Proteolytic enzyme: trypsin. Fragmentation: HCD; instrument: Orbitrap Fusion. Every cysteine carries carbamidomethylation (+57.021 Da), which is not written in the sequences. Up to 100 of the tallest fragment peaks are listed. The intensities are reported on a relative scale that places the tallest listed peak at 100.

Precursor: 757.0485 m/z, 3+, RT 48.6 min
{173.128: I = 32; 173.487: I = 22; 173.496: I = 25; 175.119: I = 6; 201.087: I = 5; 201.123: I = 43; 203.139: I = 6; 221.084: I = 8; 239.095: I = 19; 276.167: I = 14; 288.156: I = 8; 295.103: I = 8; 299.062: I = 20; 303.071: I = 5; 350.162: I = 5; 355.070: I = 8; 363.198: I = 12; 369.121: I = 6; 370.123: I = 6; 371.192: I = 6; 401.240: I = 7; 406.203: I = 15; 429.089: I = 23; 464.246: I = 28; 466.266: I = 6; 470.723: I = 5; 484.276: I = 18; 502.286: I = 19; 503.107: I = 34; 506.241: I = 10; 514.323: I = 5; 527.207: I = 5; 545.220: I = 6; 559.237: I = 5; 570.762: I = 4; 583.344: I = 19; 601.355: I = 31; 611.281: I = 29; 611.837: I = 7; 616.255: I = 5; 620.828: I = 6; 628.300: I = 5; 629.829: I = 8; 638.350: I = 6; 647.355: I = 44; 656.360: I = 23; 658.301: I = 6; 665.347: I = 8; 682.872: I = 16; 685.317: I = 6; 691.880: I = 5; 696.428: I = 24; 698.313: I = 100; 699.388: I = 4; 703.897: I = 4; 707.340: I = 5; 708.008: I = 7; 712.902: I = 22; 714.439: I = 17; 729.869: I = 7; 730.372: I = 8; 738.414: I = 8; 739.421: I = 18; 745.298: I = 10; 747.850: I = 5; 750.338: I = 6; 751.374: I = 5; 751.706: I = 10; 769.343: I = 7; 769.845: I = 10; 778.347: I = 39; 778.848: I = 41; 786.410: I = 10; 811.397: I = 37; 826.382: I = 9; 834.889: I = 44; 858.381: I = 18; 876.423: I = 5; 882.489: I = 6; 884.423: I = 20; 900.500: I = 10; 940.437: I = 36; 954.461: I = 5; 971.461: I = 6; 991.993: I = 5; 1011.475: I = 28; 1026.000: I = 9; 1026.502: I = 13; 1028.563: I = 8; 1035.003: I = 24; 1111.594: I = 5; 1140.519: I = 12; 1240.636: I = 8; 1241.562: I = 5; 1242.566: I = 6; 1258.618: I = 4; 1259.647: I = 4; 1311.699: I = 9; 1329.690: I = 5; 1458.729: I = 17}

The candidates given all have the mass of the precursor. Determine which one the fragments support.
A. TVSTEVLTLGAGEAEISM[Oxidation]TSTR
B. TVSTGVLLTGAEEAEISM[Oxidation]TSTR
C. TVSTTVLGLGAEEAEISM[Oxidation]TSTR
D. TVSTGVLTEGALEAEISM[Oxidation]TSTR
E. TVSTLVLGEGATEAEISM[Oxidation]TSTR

E, i.e. TVSTLVLGEGATEAEISM[Oxidation]TSTR. Match counts for b and y ions: 19 for A, 19 for B, 19 for C, 19 for D and 29 for E.

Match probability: 0.99
Ion assignments: y6 at 698.313; y16^2+ at 834.889; b2 at 201.123; y15^2+ iso1 at 778.848; y15^2+ at 778.347; y7 at 811.397; y8 at 940.437; a2 at 173.128; b6 at 601.355; y5 at 611.281; y9 at 1011.475; y4 at 464.246; y20^2+ at 1035.003; b7-H2O at 696.428; y17^2+ at 884.423; b6-H2O at 583.344; b5 at 502.286; b5-H2O at 484.276; b15 at 1458.729; b7 at 714.439; y7^2+ at 406.203; y2 at 276.167; y20-NH3^2+ at 1026.502; y10 at 1140.519; y3 at 363.198; precursor-NH3^3+ iso1 at 751.706; b9 at 900.500; y9^2+ at 506.241; y15-H2O^2+ iso1 at 769.845; y16-NH3^2+ at 826.382; y20-H2O^2+ at 1026.000; b13-H2O at 1240.636; b11 at 1028.563; b3 at 288.156; y15-H2O^2+ at 769.343; VSTL internal at 401.240; b4-H2O at 371.192; y11 iso1 at 1242.566; y13^2+ at 685.317; y1 at 175.119; b9-H2O at 882.489; precursor-NH3^3+ at 751.374; b14 at 1329.690; b12-H2O at 1111.594; y8^2+ at 470.723; y11 at 1241.562; EA internal at 201.087; y10^2+ at 570.762